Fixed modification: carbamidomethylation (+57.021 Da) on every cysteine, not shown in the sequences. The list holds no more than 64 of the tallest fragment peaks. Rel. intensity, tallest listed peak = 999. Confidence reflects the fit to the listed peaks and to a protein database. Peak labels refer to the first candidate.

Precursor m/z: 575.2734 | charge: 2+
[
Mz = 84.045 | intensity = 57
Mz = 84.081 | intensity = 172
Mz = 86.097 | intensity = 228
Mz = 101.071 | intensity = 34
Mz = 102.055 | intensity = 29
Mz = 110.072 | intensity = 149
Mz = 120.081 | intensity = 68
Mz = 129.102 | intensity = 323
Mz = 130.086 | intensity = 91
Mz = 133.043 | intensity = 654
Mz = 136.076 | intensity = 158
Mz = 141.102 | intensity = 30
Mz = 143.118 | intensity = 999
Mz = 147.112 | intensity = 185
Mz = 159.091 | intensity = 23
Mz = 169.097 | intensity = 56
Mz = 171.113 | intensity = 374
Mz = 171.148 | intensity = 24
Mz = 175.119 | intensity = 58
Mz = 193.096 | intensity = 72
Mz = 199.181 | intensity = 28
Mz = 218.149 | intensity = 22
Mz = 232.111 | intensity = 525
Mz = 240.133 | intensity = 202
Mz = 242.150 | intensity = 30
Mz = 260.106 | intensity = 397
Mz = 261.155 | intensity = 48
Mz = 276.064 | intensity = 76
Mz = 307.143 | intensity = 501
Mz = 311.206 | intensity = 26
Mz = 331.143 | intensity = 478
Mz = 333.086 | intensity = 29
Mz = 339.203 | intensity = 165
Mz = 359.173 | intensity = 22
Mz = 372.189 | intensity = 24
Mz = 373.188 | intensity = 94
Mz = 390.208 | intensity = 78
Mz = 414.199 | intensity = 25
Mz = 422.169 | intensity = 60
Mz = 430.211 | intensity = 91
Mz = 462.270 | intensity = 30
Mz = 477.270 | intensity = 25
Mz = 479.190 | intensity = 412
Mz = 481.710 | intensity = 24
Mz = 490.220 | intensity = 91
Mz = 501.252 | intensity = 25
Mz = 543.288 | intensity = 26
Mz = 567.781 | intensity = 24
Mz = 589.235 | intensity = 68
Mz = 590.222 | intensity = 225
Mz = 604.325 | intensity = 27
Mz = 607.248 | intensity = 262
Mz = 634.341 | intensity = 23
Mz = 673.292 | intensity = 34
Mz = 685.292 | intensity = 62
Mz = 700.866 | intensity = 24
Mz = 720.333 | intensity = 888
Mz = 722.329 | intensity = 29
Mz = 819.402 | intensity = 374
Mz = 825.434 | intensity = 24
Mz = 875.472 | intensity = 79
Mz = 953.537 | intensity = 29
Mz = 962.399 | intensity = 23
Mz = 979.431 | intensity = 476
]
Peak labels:
ion	m/z
y1 +K	147.112
y2 +C	307.143
y3 +D	422.169
y4 +G	479.190
y5 +Q	607.248
y6 +L	720.333
y7 +V	819.402
y8 +C	979.431
y8²⁺	490.220
b2 +AV	171.113
b3 +C	331.143
b4 +V	430.211
y1-H2O	129.102
y1-NH3	130.086
y5-H2O	589.235
y5-NH3	590.222
y8-NH3	962.399
y8-NH3²⁺	481.710
a2	143.118
int. VC-CO	232.111
int. LQ	242.150
int. VC	260.106
int. DC	276.064
int. GDC	333.086
int. VCV	359.173
int. CVL	373.188
int. LQGD	414.199
immonium Q-NH3	84.045
immonium K-NH3	84.081
immonium L/I	86.097
immonium Q	101.071
immonium C(cam)	133.043
Rank 1: AVCVLQGDCK
Confidence: secure
Mods: only the fixed ones
Molecular formula: C46H80N14O16S2
Share of listed intensity explained: 83%
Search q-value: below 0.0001
Species: Nasonia vitripennis
Observed mass: 1148.532 Da
Residues whose order the peaks leave open: A1-V2

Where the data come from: The sample derives from Nasonia vitripennis. Proteolytic enzyme: trypsin. What were the spectra measured on? Q Exactive HF.